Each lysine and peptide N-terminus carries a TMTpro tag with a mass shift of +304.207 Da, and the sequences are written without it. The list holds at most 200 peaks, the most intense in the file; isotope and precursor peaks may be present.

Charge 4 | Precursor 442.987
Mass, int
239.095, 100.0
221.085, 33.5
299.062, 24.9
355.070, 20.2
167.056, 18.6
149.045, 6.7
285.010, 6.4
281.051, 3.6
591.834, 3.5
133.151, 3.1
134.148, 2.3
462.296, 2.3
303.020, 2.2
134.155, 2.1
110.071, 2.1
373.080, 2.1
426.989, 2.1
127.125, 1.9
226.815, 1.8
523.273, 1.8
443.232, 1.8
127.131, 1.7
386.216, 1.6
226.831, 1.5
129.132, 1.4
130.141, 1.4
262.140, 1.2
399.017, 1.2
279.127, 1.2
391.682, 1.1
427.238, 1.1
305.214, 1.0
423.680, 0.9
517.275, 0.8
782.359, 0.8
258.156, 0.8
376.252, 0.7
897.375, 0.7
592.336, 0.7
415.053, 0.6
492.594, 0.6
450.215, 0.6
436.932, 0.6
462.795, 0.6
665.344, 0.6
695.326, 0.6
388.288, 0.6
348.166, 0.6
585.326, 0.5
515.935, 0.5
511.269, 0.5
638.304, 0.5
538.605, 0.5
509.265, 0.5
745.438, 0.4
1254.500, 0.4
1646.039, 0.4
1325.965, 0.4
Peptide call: AKDSGDHQM[+15.9949]R
Reliability: 0.60
Precursor neutral mass: 1767.919 Da
Peak identities: y3 450.215, y7^2+ 423.680, b1 376.252, b3^2+ 462.296, b6^2+ 591.834, y2-CH4SO 258.156, y3-CH4SO 386.216, y4-CH4SO 523.273, y5-CH4SO 638.304, y6-CH4SO 695.326, y7-CH4SO 782.359, y7-CH4SO^2+ 391.682, y8-CH4SO 897.375, prec-CH4SO^4+ 426.989, imm H 110.071, whole tag 305.214, reporter ion 127.125, reporter ion 127.131, reporter ion 129.132, reporter ion 130.141, reporter ion 133.151, reporter ion 134.148, reporter ion 134.155, prec-CH4SO^4+ isotope 427.238, b3^2+ isotope 462.795, b6^2+ isotope 592.336

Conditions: Digestion enzyme: trypsin. MS instrument: Orbitrap Fusion Lumos.